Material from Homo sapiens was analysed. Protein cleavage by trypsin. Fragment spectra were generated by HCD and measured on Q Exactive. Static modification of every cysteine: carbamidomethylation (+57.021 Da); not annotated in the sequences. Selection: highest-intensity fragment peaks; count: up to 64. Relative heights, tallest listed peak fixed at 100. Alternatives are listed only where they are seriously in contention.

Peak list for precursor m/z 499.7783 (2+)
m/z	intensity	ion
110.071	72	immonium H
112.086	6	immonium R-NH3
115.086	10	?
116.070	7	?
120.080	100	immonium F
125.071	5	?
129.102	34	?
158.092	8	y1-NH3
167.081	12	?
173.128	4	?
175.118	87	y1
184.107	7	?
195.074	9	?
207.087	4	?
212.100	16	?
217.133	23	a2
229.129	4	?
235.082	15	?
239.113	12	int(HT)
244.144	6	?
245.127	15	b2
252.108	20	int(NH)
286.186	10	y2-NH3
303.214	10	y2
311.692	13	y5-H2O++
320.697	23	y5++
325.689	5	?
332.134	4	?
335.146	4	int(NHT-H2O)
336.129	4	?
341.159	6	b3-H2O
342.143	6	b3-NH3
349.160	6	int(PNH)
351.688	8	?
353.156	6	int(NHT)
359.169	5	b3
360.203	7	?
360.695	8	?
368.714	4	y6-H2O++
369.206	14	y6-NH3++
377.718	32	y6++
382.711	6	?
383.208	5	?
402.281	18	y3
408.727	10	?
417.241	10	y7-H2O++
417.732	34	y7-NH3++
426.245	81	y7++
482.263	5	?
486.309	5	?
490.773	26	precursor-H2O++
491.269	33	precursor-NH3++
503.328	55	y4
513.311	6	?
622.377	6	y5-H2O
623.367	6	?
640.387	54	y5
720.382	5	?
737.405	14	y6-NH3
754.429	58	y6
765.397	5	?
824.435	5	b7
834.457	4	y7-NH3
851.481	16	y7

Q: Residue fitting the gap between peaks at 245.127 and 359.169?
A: Observed 114.042, residue mass 114.043, matched to asparagine (N).

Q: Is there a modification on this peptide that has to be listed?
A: Nope.

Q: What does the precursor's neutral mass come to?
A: The neutral mass is 997.542 Da, from (m/z − 1.00728) × 2.

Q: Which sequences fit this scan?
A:
  FPNHTVKR, probability 0.99

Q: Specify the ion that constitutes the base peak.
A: The ion at m/z 120.080 is immonium F, corresponding to the immonium ion of phenylalanine.

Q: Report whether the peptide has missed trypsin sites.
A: Yes, 1: after K7.

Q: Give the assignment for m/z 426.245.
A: m/z 426.245 is labelled y7++, which refers to the last 7 residues (PNHTVKR), charge 2+.